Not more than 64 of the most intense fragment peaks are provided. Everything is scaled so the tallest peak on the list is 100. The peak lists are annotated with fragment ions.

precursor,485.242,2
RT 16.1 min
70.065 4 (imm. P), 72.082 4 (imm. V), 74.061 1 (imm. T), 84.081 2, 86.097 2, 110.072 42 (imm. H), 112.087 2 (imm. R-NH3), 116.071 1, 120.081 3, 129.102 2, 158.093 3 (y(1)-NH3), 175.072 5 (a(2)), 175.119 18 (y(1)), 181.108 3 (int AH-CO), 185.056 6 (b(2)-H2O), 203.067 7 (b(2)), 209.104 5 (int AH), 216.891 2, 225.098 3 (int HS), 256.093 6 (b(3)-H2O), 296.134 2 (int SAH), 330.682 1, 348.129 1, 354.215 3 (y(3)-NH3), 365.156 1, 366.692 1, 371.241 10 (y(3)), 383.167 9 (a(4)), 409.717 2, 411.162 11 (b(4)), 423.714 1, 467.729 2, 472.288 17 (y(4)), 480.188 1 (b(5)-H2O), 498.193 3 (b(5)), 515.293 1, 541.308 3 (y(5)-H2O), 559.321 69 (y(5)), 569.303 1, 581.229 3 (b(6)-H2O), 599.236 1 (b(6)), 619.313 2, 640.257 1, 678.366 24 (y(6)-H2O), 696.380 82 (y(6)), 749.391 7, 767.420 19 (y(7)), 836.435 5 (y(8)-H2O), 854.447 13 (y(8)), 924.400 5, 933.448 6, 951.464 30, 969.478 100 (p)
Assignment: DSAHSTPVR
Certainty: 99%
Calculated mass: 968.4676 Da
Matched intensity: 87%
Bonds covered: 7 of 8
From protein: FERM domain-containing protein 5 (FRMD5, Q7Z6J6)
Species: Homo sapiens
Measured neutral mass: 968.469 Da
Order not fixed by the main ion series: P7-V8

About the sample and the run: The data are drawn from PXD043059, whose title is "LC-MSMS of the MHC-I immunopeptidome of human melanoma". Species: Homo sapiens. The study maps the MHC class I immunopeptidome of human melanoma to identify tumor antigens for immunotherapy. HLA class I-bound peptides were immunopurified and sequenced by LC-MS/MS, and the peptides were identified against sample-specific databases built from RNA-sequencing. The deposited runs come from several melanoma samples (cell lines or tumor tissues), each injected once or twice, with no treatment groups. The sample: extract: MHC class I immunoprecipitated peptides. Proteolytic digestion was not part of the sample preparation. The experiment used orbitrap as its mass spectrometer.